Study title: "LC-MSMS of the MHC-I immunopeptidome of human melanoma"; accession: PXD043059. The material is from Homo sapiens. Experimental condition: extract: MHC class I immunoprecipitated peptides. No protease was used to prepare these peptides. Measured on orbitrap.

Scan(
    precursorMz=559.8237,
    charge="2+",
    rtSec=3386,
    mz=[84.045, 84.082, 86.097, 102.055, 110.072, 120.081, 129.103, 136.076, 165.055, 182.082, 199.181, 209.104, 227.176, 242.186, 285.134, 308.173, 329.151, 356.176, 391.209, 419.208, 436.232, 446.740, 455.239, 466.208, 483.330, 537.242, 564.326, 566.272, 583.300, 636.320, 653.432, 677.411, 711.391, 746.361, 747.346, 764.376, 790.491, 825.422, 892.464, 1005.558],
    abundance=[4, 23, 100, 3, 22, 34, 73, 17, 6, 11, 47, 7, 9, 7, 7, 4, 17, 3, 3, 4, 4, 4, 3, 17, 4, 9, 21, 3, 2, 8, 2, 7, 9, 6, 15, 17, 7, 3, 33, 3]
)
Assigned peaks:
86.097,imm(L/I)
199.181,a2
120.081,imm(F)
892.464,y7
84.082,imm(K-17)
110.072,imm(H)
466.208,y3
764.376,y6
329.151,y2
136.076,imm(Y)
747.346,y6-17
182.082,y1
537.242,y4
227.176,b2
636.320,y5
790.491,b7
209.104,AH internal
242.186,LK internal
285.134,HF internal
308.173,VAH internal
446.740,y7^2
84.045,imm(Q-17)
483.330,b4
436.232,QVAH internal
455.239,VAHF internal
356.176,AHF internal
1005.558,y8
653.432,b6
Hits:
  ILKQVAHFY [0.99]
PTMs: none | Elemental formula: C55H83N13O12 | Calculated mass: 1117.6284 Da | Backbone bonds with an ion: 8 of 8 | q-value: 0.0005 | Source protein: Cytoplasmic dynein 2 heavy chain 1 (DYNC2H1, Q8NCM8) | Organism: Homo sapiens